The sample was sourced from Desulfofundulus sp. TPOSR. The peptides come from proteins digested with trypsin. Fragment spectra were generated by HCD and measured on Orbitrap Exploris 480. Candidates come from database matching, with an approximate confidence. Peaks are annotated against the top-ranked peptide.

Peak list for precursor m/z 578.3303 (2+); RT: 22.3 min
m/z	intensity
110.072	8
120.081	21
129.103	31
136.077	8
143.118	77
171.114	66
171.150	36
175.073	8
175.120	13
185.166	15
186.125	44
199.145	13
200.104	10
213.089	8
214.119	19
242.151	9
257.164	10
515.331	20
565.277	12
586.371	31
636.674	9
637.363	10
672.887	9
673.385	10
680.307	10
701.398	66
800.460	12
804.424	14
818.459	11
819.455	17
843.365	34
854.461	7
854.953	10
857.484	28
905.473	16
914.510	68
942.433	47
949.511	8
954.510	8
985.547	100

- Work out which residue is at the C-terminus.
  Arginine, R.

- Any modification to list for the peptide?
  No.

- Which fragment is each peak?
  143.118 [a2]; 171.114 [b2]; 175.120 [y1]; 214.119 [int GGV]; 242.151 [b3]; 515.331 [y5]; 586.371 [y6]; 701.398 [y7]; 800.460 [y8]; 857.484 [y9]; 914.510 [y10]; 985.547 [y11]

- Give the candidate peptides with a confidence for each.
  1) AVAGGVDAGLGIR (confident, 99%)